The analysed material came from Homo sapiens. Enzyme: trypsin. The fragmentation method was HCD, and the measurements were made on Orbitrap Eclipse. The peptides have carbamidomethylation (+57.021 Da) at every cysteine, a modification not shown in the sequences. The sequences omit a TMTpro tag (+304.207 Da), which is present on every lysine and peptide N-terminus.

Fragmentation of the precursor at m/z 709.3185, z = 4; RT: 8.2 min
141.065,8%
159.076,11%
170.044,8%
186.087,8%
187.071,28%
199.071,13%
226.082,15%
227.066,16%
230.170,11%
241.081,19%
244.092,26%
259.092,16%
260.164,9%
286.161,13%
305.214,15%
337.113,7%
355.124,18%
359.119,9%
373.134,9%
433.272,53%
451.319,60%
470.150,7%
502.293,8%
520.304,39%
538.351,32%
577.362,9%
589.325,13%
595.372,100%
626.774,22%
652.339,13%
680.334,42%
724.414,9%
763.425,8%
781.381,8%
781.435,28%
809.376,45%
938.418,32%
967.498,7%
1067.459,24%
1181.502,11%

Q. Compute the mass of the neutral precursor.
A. It comes to 2833.245 Da, via (m/z − 1.00728) × 4.

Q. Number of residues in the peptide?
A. Its length is 21 residues.

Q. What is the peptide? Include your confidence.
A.
1. QSCEEENAGAEDQDGEGEGSK (0.99)

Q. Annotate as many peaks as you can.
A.
451.32  y1
538.35  y2
595.37  y3
724.41  y4
781.44  y5
967.50  y7
433.27  b1
520.30  b2
680.33  b3
809.38  b4
938.42  b5
1067.46  b6
1181.50  b7
577.36  y3-H2O
763.43  y5-H2O
502.29  b2-H2O
652.34  a3
781.38  a4
159.08  int GE-CO
186.09  int NA
187.07  int GE
226.08  int EN-H2O
241.08  int EE-H2O
244.09  int EN
259.09  int EE
355.12  int EEN-H2O
359.12  int DQD
373.13  int EEN
305.21  cleaved tag

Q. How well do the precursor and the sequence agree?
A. A theoretical m/z of 709.3183 puts the error at +0.3 ppm.

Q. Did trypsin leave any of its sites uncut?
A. No site was missed.

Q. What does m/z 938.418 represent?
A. The peak at m/z 938.418 belongs to b5, i.e. the first 5 residues (QSCEE), charge 1+.